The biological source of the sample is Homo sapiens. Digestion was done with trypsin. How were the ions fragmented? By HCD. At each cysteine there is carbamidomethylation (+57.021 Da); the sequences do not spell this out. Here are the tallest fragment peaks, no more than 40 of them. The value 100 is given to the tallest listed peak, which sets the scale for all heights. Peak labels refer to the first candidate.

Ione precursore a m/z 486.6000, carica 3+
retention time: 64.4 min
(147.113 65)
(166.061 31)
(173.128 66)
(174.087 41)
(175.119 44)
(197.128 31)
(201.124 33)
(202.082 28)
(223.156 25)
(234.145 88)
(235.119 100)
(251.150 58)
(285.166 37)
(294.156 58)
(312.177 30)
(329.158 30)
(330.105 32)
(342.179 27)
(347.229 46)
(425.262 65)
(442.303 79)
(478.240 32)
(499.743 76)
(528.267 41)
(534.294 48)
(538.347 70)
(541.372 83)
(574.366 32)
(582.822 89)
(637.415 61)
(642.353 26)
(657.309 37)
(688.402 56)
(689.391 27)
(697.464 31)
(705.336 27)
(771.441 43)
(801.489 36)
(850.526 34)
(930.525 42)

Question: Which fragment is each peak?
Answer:
mz,ion
147.11,y1
173.13,int. LS-CO
201.12,int. LS
234.15,y2
235.12,int. HP
294.16,b2
329.16,b5++
342.18,int. LNN
347.23,y3
442.30,y4-H2O
499.74,b8++
528.27,b4
534.29,y9++
582.82,y10++
657.31,b5
688.40,y6
801.49,y7
930.53,y8

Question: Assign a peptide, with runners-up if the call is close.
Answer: (+43.01)-LHPHELNNLLSK (prob. 0.99)